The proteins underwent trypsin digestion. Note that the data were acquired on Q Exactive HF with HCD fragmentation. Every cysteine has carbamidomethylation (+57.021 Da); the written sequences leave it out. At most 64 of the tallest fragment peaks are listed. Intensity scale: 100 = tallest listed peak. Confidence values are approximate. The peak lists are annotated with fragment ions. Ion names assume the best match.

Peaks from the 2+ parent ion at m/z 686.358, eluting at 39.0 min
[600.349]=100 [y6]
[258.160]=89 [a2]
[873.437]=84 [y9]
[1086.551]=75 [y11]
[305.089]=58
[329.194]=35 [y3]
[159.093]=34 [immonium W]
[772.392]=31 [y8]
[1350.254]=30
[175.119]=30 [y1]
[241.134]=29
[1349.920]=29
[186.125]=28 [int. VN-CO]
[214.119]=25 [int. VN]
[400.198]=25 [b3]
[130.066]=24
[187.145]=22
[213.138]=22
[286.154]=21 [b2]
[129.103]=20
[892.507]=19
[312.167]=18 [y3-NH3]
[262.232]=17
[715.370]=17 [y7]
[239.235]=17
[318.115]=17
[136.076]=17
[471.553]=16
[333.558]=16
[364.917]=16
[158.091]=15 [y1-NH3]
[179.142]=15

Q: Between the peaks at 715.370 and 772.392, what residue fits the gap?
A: Gap 57.022: glycine (G), residue mass 57.021.

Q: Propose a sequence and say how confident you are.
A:
1) WVNVTGN(+0.98)GTLPGR, probability 99%

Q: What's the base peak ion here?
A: The signal at m/z 600.349 corresponds to y6, namely the last 6 residues (GTLPGR), charge 1+.

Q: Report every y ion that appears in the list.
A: y1, y3, y6, y7, y8, y9 and y11.

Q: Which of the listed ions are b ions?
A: b2 and b3.

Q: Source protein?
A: Uncharacterized protein (SMACR_00524, A0A8S9A2V8), residues 142 to 154 (not unique: other genes encoding it, 1).